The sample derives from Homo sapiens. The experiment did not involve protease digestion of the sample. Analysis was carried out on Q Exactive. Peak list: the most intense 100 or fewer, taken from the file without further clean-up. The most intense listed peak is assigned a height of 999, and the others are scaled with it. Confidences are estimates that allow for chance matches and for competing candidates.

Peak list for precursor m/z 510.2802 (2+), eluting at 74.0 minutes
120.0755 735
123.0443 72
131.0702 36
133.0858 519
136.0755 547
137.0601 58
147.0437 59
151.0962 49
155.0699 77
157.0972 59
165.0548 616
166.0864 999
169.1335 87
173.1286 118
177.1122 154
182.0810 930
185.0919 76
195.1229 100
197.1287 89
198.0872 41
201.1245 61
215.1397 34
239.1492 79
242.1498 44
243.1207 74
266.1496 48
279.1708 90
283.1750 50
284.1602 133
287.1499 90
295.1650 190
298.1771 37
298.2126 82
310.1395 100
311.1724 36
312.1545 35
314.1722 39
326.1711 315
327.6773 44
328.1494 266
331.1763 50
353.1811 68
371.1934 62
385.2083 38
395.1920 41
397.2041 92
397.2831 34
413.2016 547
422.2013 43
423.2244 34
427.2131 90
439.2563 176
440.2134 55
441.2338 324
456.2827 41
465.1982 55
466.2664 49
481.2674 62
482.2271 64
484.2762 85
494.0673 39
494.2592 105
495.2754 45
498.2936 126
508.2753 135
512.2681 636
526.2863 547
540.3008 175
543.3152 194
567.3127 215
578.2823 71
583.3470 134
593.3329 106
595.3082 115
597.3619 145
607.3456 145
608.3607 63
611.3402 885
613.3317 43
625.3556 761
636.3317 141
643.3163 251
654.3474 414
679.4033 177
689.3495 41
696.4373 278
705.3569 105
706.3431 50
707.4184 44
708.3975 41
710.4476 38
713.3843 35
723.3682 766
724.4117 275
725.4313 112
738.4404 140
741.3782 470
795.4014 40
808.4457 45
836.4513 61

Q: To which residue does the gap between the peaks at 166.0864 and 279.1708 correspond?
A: It works out to 113.0844, which fits leucine or isoleucine (L/I) (residue mass 113.0841).

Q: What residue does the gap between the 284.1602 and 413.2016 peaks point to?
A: Gap 129.0414: glutamate (E), residue mass 129.0426.

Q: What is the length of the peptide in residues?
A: 9 residues.

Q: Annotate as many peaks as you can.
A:
* 166.0864 = y1
* 279.1708 = y2
* 494.2592 = y4
* 607.3456 = y5
* 185.0919 = b2
* 284.1602 = b3
* 413.2016 = b4
* 526.2863 = b5
* 654.3474 = b6
* 741.3782 = b7
* 266.1496 = b3-18
* 395.1920 = b4-18
* 508.2753 = b5-18
* 636.3317 = b6-18
* 723.3682 = b7-18
* 836.4513 = b8-18
* 157.0972 = a2
* 385.2083 = a4
* 498.2936 = a5
* 713.3843 = a7
* 326.1711 = int PVE
* 353.1811 = int ELQ-18
* 371.1934 = int ELQ
* 439.2563 = int PVEL
* 567.3127 = int PVELQ

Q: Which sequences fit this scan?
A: SPVELQSLF
ID confidence: 90%

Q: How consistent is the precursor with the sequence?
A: Theoretical m/z 510.2740; mass error +12.1 ppm.

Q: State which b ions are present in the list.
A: b2, b3, b4, b5, b6 and b7.